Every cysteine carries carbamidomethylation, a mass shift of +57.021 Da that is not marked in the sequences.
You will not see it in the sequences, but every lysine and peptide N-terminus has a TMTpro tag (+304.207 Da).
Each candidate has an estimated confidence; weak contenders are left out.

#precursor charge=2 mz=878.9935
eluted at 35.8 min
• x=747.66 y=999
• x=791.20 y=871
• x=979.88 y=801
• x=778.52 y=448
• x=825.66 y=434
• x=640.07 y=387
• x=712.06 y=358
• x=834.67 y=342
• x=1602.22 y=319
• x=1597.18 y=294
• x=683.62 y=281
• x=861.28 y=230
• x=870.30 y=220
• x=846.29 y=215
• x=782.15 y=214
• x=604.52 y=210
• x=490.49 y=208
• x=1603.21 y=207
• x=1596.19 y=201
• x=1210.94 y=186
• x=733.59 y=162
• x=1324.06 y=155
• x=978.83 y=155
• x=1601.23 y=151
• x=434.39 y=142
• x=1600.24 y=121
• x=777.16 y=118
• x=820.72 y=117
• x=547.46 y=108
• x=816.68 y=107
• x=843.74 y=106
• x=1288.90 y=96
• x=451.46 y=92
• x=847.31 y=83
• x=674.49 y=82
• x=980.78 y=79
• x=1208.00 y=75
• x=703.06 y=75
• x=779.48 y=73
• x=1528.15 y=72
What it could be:
1. ELKPMASGASSA (confidence 99%)
Explained intensity: 58% | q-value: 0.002 | From protein: Choline transporter-like protein 1 (SLC44A1, Q8WWI5) | Residues: 646-657 | Protein's organism: Homo sapiens | Precursor neutral mass: 1755.972 Da | Order not shown by the fragments: P4-M5
Ion assignments: y9 at 778.52 | y10 at 1210.94 | y11 at 1324.06 | b1 at 434.39 | b2 at 547.46 | b3 at 979.88 | b5 at 1208.00 | b6++ at 640.07 | b7++ at 683.62 | b8++ at 712.06 | b9++ at 747.66 | b10++ at 791.20 | b11++ at 834.67 | b8-H2O++ at 703.06 | p-H2O++ at 870.30 | y9 isotope at 779.48 | b3 isotope at 980.78

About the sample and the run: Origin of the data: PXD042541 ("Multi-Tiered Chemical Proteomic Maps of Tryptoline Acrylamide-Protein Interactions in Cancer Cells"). organism=Homo sapiens. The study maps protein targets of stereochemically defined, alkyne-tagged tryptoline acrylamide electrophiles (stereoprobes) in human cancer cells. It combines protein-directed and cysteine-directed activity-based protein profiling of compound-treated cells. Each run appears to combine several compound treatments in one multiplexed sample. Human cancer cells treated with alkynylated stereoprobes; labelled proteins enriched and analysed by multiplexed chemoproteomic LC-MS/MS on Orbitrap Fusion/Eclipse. Proteins were digested with trypsin. Ions fragmented via CID. Low-resolution MS/MS; allow 0.5 m/z on fragment masses.